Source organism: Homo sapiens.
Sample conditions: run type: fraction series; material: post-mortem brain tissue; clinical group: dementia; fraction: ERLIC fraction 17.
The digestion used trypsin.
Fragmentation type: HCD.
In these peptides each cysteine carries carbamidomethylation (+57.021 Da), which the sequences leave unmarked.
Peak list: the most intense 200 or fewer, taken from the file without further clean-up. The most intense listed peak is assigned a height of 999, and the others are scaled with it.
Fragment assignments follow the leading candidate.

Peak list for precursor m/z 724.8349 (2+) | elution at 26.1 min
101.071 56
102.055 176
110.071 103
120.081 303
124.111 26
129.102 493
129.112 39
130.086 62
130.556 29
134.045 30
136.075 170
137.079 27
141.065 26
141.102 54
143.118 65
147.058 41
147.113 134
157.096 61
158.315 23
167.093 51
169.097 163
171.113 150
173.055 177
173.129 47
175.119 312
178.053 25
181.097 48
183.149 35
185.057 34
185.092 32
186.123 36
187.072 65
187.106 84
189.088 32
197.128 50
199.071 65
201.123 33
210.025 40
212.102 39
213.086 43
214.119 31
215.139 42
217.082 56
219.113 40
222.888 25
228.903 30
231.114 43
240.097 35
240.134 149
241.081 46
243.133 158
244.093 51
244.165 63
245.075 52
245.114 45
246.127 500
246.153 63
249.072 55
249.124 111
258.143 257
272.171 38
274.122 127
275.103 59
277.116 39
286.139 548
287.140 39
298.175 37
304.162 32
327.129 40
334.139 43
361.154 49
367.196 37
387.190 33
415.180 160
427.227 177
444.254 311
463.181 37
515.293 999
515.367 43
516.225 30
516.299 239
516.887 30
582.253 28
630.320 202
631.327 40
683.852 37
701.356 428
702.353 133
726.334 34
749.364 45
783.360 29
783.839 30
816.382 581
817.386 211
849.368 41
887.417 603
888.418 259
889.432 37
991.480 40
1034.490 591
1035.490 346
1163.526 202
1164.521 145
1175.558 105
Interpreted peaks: E immonium = 102.055, F immonium = 120.081, R immonium = 129.112, internal AP-CO = 141.102, internal GL-CO = 143.118, internal AP = 169.097, internal GL = 171.113, b2 = 173.055, y1 = 175.119, internal AD = 187.072, internal LE-CO = 215.139, internal FA = 219.113, internal LE = 243.133, y2 = 246.153, internal EF-CO = 249.124, a3 = 258.143, internal EF = 277.116, b3 = 286.139, b3+i = 287.140, internal FAD = 334.139, a4 = 387.190, b4 = 415.180, y4-NH3 = 427.227, y4 = 444.254, internal EFAD = 463.181, y5 = 515.293, y5+i = 516.299, y6 = 630.320, y6+i = 631.327, y7 = 701.356, y7+i = 702.353, y8 = 816.382, y8+i = 817.386, y9 = 887.417, y9+i = 888.418, y10 = 1034.490, y10+i = 1035.490, y11 = 1163.526, y11+i = 1164.521
Peptide call: DGLEFADADAPTAR (prob. 0.99)
Modifications: none | Mass error: -1.9 ppm | Matched intensity: 68% | Bonds covered: 11 of 13 | From protein: OTU domain-containing protein 7A (OTUD7A, Q8TE49) | Organism: Homo sapiens